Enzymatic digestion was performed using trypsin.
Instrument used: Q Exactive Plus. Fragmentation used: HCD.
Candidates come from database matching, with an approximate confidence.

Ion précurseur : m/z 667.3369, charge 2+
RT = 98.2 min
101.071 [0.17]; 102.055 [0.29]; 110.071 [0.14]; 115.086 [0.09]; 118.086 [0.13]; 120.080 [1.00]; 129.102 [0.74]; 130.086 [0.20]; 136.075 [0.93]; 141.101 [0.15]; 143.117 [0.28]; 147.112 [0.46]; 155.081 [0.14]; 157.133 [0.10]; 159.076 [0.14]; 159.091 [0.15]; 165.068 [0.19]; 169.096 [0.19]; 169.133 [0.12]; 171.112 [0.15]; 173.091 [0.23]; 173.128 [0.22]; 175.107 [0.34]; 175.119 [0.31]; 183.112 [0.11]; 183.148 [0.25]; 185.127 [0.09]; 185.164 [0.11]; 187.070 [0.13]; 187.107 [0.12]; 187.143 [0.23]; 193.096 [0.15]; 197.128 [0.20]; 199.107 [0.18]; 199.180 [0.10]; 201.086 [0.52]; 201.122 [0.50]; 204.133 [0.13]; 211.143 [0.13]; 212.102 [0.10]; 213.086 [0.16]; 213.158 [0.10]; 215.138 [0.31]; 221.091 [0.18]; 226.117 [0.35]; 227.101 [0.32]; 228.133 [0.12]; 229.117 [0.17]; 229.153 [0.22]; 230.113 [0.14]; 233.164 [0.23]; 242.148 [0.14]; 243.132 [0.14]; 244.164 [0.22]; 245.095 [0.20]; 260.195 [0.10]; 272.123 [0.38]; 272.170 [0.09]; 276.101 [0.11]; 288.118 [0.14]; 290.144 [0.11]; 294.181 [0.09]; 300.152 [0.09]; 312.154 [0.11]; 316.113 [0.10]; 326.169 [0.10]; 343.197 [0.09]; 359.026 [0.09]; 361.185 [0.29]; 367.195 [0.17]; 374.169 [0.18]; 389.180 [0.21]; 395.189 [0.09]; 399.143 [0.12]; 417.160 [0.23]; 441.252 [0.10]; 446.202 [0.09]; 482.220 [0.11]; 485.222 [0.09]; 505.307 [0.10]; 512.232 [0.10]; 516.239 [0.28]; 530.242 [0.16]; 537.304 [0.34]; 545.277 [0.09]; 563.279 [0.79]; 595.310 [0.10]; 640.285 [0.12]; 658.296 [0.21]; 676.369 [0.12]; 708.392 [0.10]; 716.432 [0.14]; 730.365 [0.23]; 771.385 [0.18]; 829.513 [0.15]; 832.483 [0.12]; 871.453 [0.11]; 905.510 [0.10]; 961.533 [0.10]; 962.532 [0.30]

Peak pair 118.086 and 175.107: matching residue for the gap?
The residue mass of glycine (G) is 57.021, which matches the gap of 57.021.

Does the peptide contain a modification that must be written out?
No, none to report.

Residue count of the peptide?
Residues: 13.

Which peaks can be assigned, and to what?
y(1) 118.086, y(2) 175.107, y(4) 395.189, y(6) 563.279, y(7) 676.369, b(2) 159.076, b(3) 288.118, b(4) 417.160, b(5) 530.242, b(6) 658.296, b(7) 771.385, b(5)-H2O 512.232, b(6)-H2O 640.285, immonium Q 101.071, immonium E 102.055, immonium Y 136.075

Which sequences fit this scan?
* TGEEIQIPAGYGV (prob. 99%)

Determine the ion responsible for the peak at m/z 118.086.
The signal at m/z 118.086 corresponds to y(1), namely the last residue (V), charge 1+.